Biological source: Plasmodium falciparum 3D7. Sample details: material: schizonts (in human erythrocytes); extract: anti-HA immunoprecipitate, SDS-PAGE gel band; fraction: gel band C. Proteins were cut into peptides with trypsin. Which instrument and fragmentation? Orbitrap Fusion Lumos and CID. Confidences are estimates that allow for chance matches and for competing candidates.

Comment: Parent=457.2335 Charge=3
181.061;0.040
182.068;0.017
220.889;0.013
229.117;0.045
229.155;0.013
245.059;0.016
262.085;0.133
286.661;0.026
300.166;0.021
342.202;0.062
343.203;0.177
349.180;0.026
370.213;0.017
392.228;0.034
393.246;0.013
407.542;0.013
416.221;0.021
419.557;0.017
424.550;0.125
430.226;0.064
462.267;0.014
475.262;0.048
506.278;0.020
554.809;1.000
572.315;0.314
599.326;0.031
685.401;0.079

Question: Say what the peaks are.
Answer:
229.117 DL internal
245.059 b2-NH3
262.085 b2
300.166 y5 2+
349.180 y3
392.228 y7 2+
462.267 y4
506.278 y9 2+
554.809 y10 2+
599.326 y5

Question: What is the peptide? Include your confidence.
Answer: NM(ox)PDLAIHISSR [0.99]